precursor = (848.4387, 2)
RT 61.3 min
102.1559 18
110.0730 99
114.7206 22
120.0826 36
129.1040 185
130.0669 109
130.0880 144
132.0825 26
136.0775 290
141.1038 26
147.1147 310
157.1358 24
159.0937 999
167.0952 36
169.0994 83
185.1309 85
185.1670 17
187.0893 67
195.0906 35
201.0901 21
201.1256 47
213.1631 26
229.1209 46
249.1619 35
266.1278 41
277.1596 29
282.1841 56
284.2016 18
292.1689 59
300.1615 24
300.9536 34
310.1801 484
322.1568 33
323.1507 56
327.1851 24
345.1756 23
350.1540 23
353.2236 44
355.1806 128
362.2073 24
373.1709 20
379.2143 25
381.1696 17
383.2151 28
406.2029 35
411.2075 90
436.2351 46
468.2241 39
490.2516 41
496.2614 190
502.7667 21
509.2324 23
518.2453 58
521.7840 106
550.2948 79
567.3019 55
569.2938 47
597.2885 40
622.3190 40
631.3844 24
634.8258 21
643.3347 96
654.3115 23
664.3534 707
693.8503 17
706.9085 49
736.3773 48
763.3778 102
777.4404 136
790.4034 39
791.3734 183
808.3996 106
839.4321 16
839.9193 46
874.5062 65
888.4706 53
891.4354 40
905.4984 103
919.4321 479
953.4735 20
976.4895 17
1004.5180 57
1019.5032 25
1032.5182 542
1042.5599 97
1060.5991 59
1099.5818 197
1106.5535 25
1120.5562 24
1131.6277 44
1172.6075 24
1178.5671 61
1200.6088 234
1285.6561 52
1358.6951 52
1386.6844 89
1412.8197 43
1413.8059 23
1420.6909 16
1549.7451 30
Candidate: (pyro)-QLWWGHQIPAWYK, confident
Elemental formula: C86H110N20O17; Error: +15.9 ppm; Explained intensity: 82%; Order not shown by the fragments: Q1-L2
Labelled peaks: 159.0937: immonium W | 664.3534: y5+ | 1032.5182: b8+ | 310.1801: y2+ | 919.4321: b7+ | 147.1147: y1+ | 136.0775: immonium Y | 1200.6088: b10+ | 1099.5818: y9+ | 496.2614: y3+ | 129.1040: y1-H2O+ | 791.3734: b6+ | 130.0880: y1-NH3+ | 777.4404: y6+ | 355.1806: int. PAW | 521.7840: y8++ | 905.4984: y7+ | 763.3778: a6+ | 110.0730: immonium H | 1042.5599: y8+ | 643.3347: y10++ | 411.2075: b3+ | 1386.6844: b11+ | 169.0994: int. PA | 550.2948: y9++ | 292.1689: y2-H2O+ | 518.2453: int. PAWY | 1004.5180: a8+ | 282.1841: int. IPA | 323.1507: int. GHQ | 567.3019: y4+ | 888.4706: y7-NH3+ | 1358.6951: a11+ | 1285.6561: y10+ | 736.3773: y11++ | 569.2938: a4+ | 839.9193: p-NH3++ | 436.2351: int. GHQI | 266.1278: int. HQ | 891.4354: a7+ | 597.2885: b4+ | 167.0952: int. GH-CO | 195.0906: int. GH | 322.1568: int. WY-CO | 1549.7451: b12+ | 383.2151: a3+ | 141.1038: int. PA-CO | 379.2143: int. HQI | 1172.6075: a10+ | 350.1540: int. WY | 654.3115: b5+ | 509.2324: int. WGHQ | 345.1756: int. WW-CO | 634.8258: y10-NH3++ | 373.1709: int. WW | 381.1696: int. WGH | 693.8503: b11++ | 839.4321: p-H2O++

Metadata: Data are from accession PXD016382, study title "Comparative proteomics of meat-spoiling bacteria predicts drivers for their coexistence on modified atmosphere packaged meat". Sample details: material: bacterial cells; medium: meat simulation medium; time: exponential growth phase. Digestion enzyme: trypsin. Acquired on Q Exactive HF-X with HCD.